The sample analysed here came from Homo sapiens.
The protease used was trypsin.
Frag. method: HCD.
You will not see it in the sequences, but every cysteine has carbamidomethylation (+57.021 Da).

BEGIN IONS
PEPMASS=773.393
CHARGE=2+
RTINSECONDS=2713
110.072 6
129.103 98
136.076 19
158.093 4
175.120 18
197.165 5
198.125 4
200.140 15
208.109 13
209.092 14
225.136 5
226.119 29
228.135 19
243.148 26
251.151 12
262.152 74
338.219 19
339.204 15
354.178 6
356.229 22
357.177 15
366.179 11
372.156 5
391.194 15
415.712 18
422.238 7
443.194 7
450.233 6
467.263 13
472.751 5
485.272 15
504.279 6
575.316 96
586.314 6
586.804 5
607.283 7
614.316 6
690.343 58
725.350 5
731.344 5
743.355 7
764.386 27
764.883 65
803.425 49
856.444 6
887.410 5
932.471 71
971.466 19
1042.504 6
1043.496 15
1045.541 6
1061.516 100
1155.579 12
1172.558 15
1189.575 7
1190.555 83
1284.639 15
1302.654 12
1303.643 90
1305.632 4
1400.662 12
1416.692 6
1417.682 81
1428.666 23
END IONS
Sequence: KNLQ(+0.98)EEIDALESR, near certain, 99%
Mods: deamidation on Q4
Formula: C64H108N18O26
Theoretical neutral mass: 1544.7682 Da
Backbone bonds with an ion: 12 of 12
Protein match: Prefoldin subunit 4 (PFDN4, Q9NQP4)
Position in protein: 92-104
Protein's organism: Homo sapiens
Order taken from the database: none
Labelled peaks:
158.093 → y1-NH3
175.120 → y1
200.140 → int. NL-CO
225.136 → b2-H2O
226.119 → b2-NH3
228.135 → int. NL
243.148 → b2
262.152 → y2
338.219 → b3-H2O
339.204 → b3-NH3
356.229 → b3
357.177 → int. NLQ(+0.98)
391.194 → y3
467.263 → b4-H2O
485.272 → b4
504.279 → y4
575.316 → y5
614.316 → b5
690.343 → y6
725.350 → b6-H2O
743.355 → b6
764.386 → prec-H2O 2+
764.883 → prec-NH3 2+
803.425 → y7
856.444 → b7
932.471 → y8
971.466 → b8
1042.504 → b9
1043.496 → y9-H2O
1061.516 → y9
1155.579 → b10
1172.558 → y10-H2O
1190.555 → y10
1284.639 → b11
1303.643 → y11
1400.662 → y12-NH3
1417.682 → y12